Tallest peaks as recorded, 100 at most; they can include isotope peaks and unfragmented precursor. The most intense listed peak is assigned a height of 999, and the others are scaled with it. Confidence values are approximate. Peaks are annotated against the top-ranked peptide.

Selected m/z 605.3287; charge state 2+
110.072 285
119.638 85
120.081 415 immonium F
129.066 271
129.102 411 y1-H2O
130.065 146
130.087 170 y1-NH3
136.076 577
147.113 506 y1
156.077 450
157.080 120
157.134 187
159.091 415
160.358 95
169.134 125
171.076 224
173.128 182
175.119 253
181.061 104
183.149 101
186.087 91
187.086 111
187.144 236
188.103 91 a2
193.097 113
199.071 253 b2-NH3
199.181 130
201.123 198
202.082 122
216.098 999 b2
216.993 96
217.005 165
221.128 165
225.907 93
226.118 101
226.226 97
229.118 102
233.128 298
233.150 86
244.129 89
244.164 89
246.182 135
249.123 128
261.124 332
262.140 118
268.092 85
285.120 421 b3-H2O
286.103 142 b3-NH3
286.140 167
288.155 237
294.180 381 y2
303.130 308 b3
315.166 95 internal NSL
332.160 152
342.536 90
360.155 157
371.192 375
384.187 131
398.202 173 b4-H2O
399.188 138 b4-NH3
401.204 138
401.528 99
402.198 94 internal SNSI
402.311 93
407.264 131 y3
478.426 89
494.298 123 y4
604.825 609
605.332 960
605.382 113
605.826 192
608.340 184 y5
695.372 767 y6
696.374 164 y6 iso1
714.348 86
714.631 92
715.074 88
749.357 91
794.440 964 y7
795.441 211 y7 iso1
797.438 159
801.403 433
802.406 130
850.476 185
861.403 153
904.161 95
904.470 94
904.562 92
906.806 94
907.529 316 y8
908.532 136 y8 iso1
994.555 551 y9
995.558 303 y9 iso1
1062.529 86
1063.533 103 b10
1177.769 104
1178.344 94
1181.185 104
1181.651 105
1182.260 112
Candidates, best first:
- TNSLVSNSIFK (confidence 99%)
Mods: none
Elemental formula: C53H88N14O18
Precursor mass error: +2.3 ppm
Intensity explained: 40%
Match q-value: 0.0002
Protein: Pleckstrin homology-like domain (A0A0F7SP34)
Protein's organism: Phaffia rhodozyma
Precursor neutral mass: 1208.643 Da
Order not shown by the fragments: T1-N2

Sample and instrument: This sample is of Phaffia rhodozyma origin. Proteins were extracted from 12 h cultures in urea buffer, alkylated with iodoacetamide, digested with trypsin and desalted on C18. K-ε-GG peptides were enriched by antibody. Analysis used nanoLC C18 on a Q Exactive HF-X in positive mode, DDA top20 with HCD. The peptides come from proteins digested with trypsin. The fragmentation method was HCD, and the measurements were made on Q Exactive HF-X.